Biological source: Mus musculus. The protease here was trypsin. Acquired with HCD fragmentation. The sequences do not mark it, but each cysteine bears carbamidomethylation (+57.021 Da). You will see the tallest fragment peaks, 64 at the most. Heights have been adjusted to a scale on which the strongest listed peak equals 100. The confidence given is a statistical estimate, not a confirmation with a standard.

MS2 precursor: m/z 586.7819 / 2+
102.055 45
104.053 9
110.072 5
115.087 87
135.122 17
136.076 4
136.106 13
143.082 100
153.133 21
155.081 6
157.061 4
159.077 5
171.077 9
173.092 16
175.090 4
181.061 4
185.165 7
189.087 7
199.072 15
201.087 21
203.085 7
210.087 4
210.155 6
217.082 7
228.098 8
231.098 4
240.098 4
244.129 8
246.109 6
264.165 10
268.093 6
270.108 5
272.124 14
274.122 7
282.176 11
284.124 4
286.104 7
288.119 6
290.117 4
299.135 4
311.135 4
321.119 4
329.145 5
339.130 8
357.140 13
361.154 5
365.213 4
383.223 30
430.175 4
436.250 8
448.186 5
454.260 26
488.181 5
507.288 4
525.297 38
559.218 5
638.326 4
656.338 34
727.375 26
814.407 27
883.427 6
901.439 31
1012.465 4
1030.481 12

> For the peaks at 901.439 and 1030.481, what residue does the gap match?
Subtraction gives 129.042, which matches the residue mass of glutamate (E) (129.043).

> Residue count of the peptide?
It has 12 residues.

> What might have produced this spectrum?
1. AAESSAMAATEK[Label:13C(6)]	0.99

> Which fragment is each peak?
153.133 = y1; 282.176 = y2; 383.223 = y3; 454.260 = y4; 525.297 = y5; 656.338 = y6; 727.375 = y7; 814.407 = y8; 901.439 = y9; 1030.481 = y10; 143.082 = b2; 272.124 = b3; 135.122 = y1-H2O; 136.106 = y1-NH3; 264.165 = y2-H2O; 365.213 = y3-H2O; 436.250 = y4-H2O; 507.288 = y5-H2O; 638.326 = y6-H2O; 883.427 = y9-H2O; 1012.465 = y10-H2O; 115.087 = a2; 244.129 = a3; 155.081 = internal AT-H2O; 159.077 = internal SA; 173.092 = internal AT; 175.090 = internal AM-CO; 189.087 = internal ES-CO; 199.072 = internal ES-H2O; 201.087 = internal AE; 203.085 = internal AM; 217.082 = internal ES; 228.098 = internal SSA-H2O; 231.098 = internal TE; 246.109 = internal SSA; 270.108 = internal AES-H2O; 274.122 = internal AMA; 288.119 = internal AES; 290.117 = internal SAM; 361.154 = internal SAMA; 102.055 = E immonium; 104.053 = M immonium

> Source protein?
NADH dehydrogenase [ubiquinone] 1 alpha subcomplex subunit 7 (Ndufa7, Q9Z1P6), residues 81 to 92.

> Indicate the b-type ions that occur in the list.
b2 and b3.

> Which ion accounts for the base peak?
m/z 143.082 corresponds to b2, i.e. the first 2 residues (AA), charge 1+.